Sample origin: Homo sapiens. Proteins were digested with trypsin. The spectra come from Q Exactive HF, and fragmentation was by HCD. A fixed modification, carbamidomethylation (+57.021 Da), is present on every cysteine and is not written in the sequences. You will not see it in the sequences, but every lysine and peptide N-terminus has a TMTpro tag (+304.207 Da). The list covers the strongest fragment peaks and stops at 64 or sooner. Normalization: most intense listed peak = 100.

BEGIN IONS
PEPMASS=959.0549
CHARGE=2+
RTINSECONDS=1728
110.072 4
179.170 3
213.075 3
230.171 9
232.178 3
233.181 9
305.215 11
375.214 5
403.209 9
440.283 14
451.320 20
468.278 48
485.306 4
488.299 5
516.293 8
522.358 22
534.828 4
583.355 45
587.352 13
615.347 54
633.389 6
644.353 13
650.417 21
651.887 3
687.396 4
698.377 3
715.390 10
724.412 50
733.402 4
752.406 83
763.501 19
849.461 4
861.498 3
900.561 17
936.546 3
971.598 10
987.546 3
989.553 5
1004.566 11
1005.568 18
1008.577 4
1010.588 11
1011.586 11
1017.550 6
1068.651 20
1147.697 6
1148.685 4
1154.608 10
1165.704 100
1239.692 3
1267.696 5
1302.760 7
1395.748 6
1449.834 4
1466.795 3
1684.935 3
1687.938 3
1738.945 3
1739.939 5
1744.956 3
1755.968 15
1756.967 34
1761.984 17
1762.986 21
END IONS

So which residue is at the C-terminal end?
K = lysine.

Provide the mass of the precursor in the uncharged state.
Subtract 1.00728 from the m/z and multiply the result by 2: 1916.095 Da.

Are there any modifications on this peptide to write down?
No reportable modification.

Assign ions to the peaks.
451.32 is y1 +K, 522.36 is y2 +A, 650.42 is y3 +Q, 763.50 is y4 +L, 900.56 is y5 +H, 971.60 is y6 +A, 1068.65 is y7 +P, 534.83 is y7^2, 1165.70 is y8 +P, 583.36 is y8^2, 1302.76 is y9 +H, 651.89 is y9^2, 1449.83 is y10 +F, 468.28 is b1 +Y, 615.35 is b2 +F, 752.41 is b3 +H, 849.46 is b4 +P, 1017.55 is b6 +PA, 1154.61 is b7 +H, 1267.70 is b8 +L, 1395.75 is b9 +Q, 698.38 is b9^2, 1466.80 is b10 +A, 633.39 is y3-NH3, 1148.69 is y8-NH3, 440.28 is a1, 587.35 is a2, 724.41 is a3, 989.55 is a6, 1239.69 is a8, 403.21 is internal HPPA, 516.29 is internal PPAHL, 644.35 is internal PPAHLQ, 110.07 is imm. H, 305.22 is cleaved tag

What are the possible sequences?
YFHPPAHLQAK (confidence 99%)